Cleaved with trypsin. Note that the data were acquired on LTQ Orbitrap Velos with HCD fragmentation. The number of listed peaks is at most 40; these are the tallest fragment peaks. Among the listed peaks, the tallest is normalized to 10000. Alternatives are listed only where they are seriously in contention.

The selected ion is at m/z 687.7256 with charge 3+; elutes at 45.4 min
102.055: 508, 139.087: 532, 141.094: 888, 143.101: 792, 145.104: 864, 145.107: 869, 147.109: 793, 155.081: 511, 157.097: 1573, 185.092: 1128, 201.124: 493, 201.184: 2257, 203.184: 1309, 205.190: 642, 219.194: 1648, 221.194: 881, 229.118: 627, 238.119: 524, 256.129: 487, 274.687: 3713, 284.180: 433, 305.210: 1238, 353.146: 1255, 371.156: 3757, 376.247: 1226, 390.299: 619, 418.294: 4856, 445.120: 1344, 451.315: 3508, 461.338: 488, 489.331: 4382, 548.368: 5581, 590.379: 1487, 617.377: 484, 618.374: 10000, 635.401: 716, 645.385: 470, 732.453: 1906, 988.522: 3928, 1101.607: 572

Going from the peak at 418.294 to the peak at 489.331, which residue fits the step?
The gap equals 71.037 and corresponds to alanine (A), which has a residue mass of 71.037.

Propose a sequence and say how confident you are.
[iTRAQ8plex]-LAEPGTDLVEPSPK[iTRAQ8plex], probability 99%

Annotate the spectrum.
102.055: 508 immonium E, 139.087: 532 none, 141.094: 888 none, 143.101: 792 none, 145.104: 864 none, 145.107: 869 none, 147.109: 793 none, 155.081: 511 int PG, 157.097: 1573 int PS-CO, 185.092: 1128 int PS, 201.124: 493 int DL-CO, 201.184: 2257 none, 203.184: 1309 none, 205.190: 642 none, 219.194: 1648 none, 221.194: 881 none, 229.118: 627 int DL, 238.119: 524 int PGT-H2O, 256.129: 487 int PGT, 274.687: 3713 y2++, 284.180: 433 none, 305.210: 1238 tag ion, 353.146: 1255 none, 371.156: 3757 int PGTD, 376.247: 1226 none, 390.299: 619 a1, 418.294: 4856 b1, 445.120: 1344 none, 451.315: 3508 y1, 461.338: 488 a2, 489.331: 4382 b2, 548.368: 5581 y2, 590.379: 1487 a3, 617.377: 484 none, 618.374: 10000 b3, 635.401: 716 y3, 645.385: 470 none, 732.453: 1906 y4, 988.522: 3928 b7, 1101.607: 572 b8